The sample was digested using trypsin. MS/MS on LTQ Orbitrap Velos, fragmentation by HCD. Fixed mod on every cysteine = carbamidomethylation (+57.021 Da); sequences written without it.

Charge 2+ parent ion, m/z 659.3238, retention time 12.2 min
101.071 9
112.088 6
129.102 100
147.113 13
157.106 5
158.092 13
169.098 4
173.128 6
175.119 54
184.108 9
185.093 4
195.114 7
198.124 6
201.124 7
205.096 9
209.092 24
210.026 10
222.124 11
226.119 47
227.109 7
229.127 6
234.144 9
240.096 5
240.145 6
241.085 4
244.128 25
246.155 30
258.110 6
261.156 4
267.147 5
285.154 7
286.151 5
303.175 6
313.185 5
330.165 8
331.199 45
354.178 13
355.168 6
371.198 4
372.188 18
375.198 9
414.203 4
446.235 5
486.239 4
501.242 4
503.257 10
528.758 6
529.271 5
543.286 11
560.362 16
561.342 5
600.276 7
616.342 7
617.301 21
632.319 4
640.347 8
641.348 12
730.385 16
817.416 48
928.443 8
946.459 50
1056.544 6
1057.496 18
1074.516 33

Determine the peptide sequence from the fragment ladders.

The precursor appears at m/z 659.3238 with charge 2+; its neutral mass is 1316.633 Da.

y series, C-terminal residue first, counted from water plus a proton (19.018):
y1 175.119: +156.101 = R
y2 246.155: +71.036 = A
y3 375.198: +129.043 = E
y4 503.257: +128.059 = Q
y5 617.301: +114.044 = N
y6 730.385: +113.084 = L/I
y7 817.416: +87.031 = S
y8 946.459: +129.043 = E
y9 1074.516: +128.057 = Q
From the end of the y ladder to the whole peptide (MH+): 243.12 = a gap, perhaps D + K, or R + S

With a proton (1.007) as the starting point, the b ladder from the N-terminus reads:
b2 244.128: +243.121 = a gap, perhaps D + K, or G + W, or R + S
b3 372.188: +128.060 = Q

Partial sequence: [243.121]QESLNQEAR. Any L could be I.

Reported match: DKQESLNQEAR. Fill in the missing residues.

The gap of 243.121 is DK, calculated 243.122.
The whole peptide comes to 1316.632 Da, against 1316.633 measured.

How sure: secure
Peaks accounted for:
175.119	y1
246.155	y2
375.198	y3
503.257	y4
617.301	y5
730.385	y6
817.416	y7
946.459	y8
1074.516	y9
244.128	b2
372.188	b3
158.092	y1-NH3
229.127	y2-NH3
600.276	y5-NH3
928.443	y8-H2O
1057.496	y9-NH3
528.758	y9-H2O 2+
226.119	b2-H2O
354.178	b3-H2O
173.128	int(SL-CO)
201.124	int(SL)
240.096	int(QE-H2O)
258.110	int(QE)
330.165	int(ESL)
101.071	immonium Q
112.088	immonium R-NH3